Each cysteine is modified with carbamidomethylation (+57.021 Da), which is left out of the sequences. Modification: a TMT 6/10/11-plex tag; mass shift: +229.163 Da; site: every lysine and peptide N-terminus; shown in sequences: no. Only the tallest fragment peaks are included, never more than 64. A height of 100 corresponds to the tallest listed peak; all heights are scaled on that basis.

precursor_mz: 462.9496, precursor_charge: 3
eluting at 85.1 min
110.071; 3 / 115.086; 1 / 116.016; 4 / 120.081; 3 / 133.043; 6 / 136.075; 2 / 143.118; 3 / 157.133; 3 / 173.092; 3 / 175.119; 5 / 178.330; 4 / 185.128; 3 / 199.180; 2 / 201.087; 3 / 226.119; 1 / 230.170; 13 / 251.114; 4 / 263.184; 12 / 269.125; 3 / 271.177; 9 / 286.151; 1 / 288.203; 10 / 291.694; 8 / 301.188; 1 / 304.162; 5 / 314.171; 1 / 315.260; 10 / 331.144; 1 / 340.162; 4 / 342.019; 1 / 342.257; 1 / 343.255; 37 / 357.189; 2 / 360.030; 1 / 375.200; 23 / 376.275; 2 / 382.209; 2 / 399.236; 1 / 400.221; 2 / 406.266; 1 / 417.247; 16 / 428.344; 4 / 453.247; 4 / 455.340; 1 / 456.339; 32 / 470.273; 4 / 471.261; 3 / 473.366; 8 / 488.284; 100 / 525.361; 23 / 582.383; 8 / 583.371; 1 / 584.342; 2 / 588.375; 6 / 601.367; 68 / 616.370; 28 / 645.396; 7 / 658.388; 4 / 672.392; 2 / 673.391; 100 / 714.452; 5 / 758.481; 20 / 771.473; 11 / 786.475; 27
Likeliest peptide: LLCGLLAERL (confidence 0.99)
Molecular formula: C59[13C]4H112N15[15N]O16S | Mass error: +0.2 ppm | Matched intensity: 79% | Backbone bonds with an ion: 8 of 9 | Peptide ends: one end was not made by the enzyme | Residues the ladder does not order: R9-L10
Annotation: 288.20 = y2+ | 417.25 = y3+ | 488.28 = y4+ | 601.37 = y5+ | 301.19 = y5++ | 714.45 = y6+ | 771.47 = y7+ | 343.26 = b1+ | 456.34 = b2+ | 616.37 = b3+ | 673.39 = b4+ | 786.48 = b5+ | 271.18 = y2-NH3+ | 399.24 = y3-H2O+ | 400.22 = y3-NH3+ | 470.27 = y4-H2O+ | 471.26 = y4-NH3+ | 584.34 = y5-NH3+ | 315.26 = a1+ | 428.34 = a2+ | 588.38 = a3+ | 645.40 = a4+ | 758.48 = a5+ | 157.13 = internal LA-CO | 173.09 = internal AE-CO | 185.13 = internal LA | 201.09 = internal AE | 286.15 = internal ER | 314.17 = internal LAE | 331.14 = internal LCG | 357.19 = internal AER | 133.04 = immonium C(cam) | 230.17 = intact tag

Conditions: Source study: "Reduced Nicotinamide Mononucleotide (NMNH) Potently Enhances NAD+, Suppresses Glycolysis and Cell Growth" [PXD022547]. The biological material was derived from Homo sapiens. Conditions of this sample: material: cultured cells. Proteolysis: trypsin. The instrument was Orbitrap Fusion Lumos, and the fragmentation method was HCD.